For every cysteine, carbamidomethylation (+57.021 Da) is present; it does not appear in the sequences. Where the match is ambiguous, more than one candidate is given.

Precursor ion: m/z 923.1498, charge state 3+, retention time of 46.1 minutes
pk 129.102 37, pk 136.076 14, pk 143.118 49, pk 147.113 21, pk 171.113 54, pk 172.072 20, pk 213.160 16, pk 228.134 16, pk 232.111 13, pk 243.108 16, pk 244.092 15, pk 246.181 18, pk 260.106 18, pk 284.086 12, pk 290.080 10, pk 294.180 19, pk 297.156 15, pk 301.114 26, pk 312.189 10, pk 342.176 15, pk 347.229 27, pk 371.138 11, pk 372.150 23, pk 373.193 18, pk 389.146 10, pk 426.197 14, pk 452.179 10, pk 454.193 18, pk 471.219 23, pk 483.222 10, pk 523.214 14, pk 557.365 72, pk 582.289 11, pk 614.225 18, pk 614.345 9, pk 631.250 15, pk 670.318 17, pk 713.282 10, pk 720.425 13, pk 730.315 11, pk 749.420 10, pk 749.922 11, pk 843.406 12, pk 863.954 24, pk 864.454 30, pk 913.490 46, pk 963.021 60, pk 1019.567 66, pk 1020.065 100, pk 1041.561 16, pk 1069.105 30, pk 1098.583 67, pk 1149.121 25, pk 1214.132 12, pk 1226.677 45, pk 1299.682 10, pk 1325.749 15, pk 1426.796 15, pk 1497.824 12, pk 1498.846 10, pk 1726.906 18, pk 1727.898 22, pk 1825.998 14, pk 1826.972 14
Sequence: VAGNECVIVVNDATVKGGTYYPLTVK
Conf.: 99%
Molecular formula: C123H199N31O39S
Precursor mass error: +0.5 ppm
Matched intensity: 84%
Cleavages seen: 19 of 25
From protein: Propionyl CoA carboxylase beta subunit (lpg1827, Q5ZUH1)
Neutral mass: 2766.428 Da
Explained peaks: 129.102: y1-H2O, 136.076: Imm-Y, 143.118: a2, 147.113: y1, 171.113: b2, 172.072: internal GN, 213.160: internal VI, 228.134: b3, 232.111: internal CV-CO, 243.108: internal AGN, 244.092: internal NE, 246.181: y2, 260.106: internal CV, 290.080: internal EC, 294.180: internal PLT-H2O, 301.114: internal GNE, 312.189: internal PLT, 342.176: b4, 347.229: y3, 371.138: internal ECV-H2O, 372.150: internal AGNE, 373.193: internal CVI, 389.146: internal ECV, 454.193: b5-NH3, 471.219: b5, 557.365: y5, 614.225: b6-NH3, 631.250: b6, 720.425: y6, 730.315: b7, 749.420: y14++, 749.922: y14++ 13C, 843.406: b8, 863.954: b17++, 864.454: b17++ 13C, 913.490: y17++, 963.021: y18++, 1019.567: y19++, 1020.065: y19++ 13C, 1069.105: y20++, 1098.583: y10, 1149.121: y21++, 1226.677: y11, 1325.749: y12, 1426.796: y13, 1497.824: y14

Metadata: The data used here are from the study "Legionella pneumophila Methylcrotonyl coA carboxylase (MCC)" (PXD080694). Species listed for the study: Legionella pneumophila subsp. pneumophila and Legionella pneumophila subsp. pneumophila str. Philadelphia 1. Proteolysis: trypsin. The mass spectrometer was Orbitrap Exploris 240.